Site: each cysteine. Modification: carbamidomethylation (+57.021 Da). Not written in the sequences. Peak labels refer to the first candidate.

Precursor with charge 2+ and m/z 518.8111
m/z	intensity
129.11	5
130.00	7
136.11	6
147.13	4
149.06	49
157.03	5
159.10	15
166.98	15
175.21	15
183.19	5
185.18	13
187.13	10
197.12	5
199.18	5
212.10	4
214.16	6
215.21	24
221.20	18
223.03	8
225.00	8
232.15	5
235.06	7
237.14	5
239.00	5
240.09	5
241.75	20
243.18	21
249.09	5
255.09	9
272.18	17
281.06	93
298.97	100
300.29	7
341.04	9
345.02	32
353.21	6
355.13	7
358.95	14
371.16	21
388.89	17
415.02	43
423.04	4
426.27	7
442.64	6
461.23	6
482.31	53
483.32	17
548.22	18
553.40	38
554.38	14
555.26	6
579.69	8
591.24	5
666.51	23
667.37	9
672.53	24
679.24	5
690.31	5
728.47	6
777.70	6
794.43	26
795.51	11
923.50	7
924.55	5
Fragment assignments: 175.21 is y_1, 215.21 is a_2, 241.75 is y_4(2+), 243.18 is b_2, 255.09 is y_2-NH3, 272.18 is y_2, 353.21 is b_3-H2O, 371.16 is b_3, 482.31 is y_4, 483.32 is y_4 M+1, 553.40 is y_5, 554.38 is y_5 M+1, 666.51 is y_6, 667.37 is y_6 M+1, 794.43 is y_7, 795.51 is y_7 M+1, 923.50 is y_8, 924.55 is y_8 M+1
Proposed peptide: IEQLAPLPR
Chance of being right: 99%
Modified residues: none
Theoretical neutral mass: 1035.6077 Da
Mass error: -0.0 ppm
Intensity explained: 34%
Observed mass: 1035.608 Da
Order taken from the database: P6-L7

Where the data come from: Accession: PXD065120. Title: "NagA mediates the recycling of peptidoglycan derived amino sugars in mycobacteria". Taxon: Mycolicibacterium smegmatis. Experimental condition: material: whole cells; medium: Middlebrook 7H9; time: mid-exponential phase (OD600 0.8); genotype: nagA deletion mutant. The digestion used trypsin. The peptides were measured on Orbitrap Fusion. MS2 resolution: low (0.5 m/z tolerance).